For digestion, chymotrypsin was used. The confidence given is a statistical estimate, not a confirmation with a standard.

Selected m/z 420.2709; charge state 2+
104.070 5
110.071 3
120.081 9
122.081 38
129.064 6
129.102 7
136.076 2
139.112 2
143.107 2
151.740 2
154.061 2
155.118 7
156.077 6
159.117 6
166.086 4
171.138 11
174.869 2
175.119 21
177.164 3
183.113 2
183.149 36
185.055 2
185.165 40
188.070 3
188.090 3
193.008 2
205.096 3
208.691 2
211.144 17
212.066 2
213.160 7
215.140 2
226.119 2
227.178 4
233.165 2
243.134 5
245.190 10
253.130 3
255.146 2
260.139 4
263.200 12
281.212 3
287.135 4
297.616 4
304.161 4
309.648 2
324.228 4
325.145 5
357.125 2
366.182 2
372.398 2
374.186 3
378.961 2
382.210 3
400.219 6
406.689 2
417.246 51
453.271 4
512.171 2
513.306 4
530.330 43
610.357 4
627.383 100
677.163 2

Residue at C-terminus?
R = arginine.

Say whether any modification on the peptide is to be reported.
Nope.

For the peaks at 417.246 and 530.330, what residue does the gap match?
It works out to 113.084, which fits leucine or isoleucine (L/I) (residue mass 113.084).

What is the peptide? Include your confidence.
VLPILER, confident, 99%

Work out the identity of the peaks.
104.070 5 n/a
110.071 3 n/a
120.081 9 n/a
122.081 38 n/a
129.064 6 n/a
129.102 7 n/a
136.076 2 n/a
139.112 2 n/a
143.107 2 n/a
151.740 2 n/a
154.061 2 n/a
155.118 7 n/a
156.077 6 n/a
159.117 6 n/a
166.086 4 n/a
171.138 11 n/a
174.869 2 n/a
175.119 21 y1
177.164 3 n/a
183.113 2 n/a
183.149 36 int LP-28
185.055 2 n/a
185.165 40 a2
188.070 3 n/a
188.090 3 n/a
193.008 2 n/a
205.096 3 n/a
208.691 2 n/a
211.144 17 int LP
212.066 2 n/a
213.160 7 b2
215.140 2 int LE-28
226.119 2 n/a
227.178 4 n/a
233.165 2 n/a
243.134 5 int LE
245.190 10 n/a
253.130 3 n/a
255.146 2 n/a
260.139 4 n/a
263.200 12 n/a
281.212 3 n/a
287.135 4 y2-17
297.616 4 n/a
304.161 4 y2
309.648 2 n/a
324.228 4 int LPI
325.145 5 n/a
357.125 2 n/a
366.182 2 n/a
372.398 2 n/a
374.186 3 n/a
378.961 2 n/a
382.210 3 n/a
400.219 6 y3-17
406.689 2 n/a
417.246 51 y3
453.271 4 int PILE
512.171 2 n/a
513.306 4 y4-17
530.330 43 y4
610.357 4 y5-17
627.383 100 y5
677.163 2 n/a

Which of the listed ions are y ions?
y1, y2, y3, y4 and y5.

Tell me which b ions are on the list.
b2.